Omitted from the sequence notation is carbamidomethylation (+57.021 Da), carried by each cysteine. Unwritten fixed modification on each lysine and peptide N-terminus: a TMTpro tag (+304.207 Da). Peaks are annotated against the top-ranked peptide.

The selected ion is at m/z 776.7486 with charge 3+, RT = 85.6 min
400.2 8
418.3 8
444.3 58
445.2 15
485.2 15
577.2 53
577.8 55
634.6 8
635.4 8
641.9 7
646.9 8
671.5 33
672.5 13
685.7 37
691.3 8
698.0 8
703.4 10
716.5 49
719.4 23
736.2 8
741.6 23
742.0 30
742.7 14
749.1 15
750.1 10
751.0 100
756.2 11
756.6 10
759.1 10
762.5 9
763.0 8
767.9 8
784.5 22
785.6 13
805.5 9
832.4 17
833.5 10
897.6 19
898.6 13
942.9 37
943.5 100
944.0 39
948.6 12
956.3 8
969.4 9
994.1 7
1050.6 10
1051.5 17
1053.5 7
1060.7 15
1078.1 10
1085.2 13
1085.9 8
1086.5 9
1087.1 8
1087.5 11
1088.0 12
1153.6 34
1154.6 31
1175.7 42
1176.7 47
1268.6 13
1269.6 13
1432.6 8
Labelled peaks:
* 444.3 = y4
* 719.4 = y6 +CD
* 832.4 = y7 +L
* 969.4 = y8 +H
* 485.2 = y8 2+
* 1153.6 = y10 +PS
* 577.2 = y10 2+
* 1268.6 = y11 +D
* 716.5 = y12 2+ +Y
* 956.3 = y17 2+
* 418.3 = b1 +L
* 671.5 = b4 +GPV
* 784.5 = b5 +L
* 897.6 = b6 +L
* 1060.7 = b7 +Y
* 1175.7 = b8 +D
* 749.1 = b11 2+ +PSH
* 805.5 = b12 2+ +L
* 943.5 = b14 2+ +CD
* 445.2 = y4 iso1
* 672.5 = b4 iso1
* 785.6 = b5 iso1
* 833.5 = y7 iso1
* 898.6 = b6 iso1
* 1154.6 = y10 iso1
* 1269.6 = y11 iso1
Hits:
  LGPVLLYDPSHLCDTPAR, 0.99
Mods: only the fixed ones
Formula: C98[13C]7H167N25[15N]2O30S
Calculated monoisotopic mass: 2327.2268 Da
Precursor mass error: -1.2 ppm
Bonds covered: 10 of 17
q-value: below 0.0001
Protein: TraD/TraG TraM recognition site domain-containing protein (KY5_3841, A0A291QAX2)
Taxon: Streptomyces formicae

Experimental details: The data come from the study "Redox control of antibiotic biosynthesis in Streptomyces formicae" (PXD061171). Sample organism: Streptomyces formicae. The sample: material: whole-cell biomass; medium: SFM agar; time: 5 days growth. The enzyme used for digestion was trypsin. For these measurements the instrument was Orbitrap Eclipse and fragmentation was done by CID. Fragment m/z values are accurate only to about 0.5.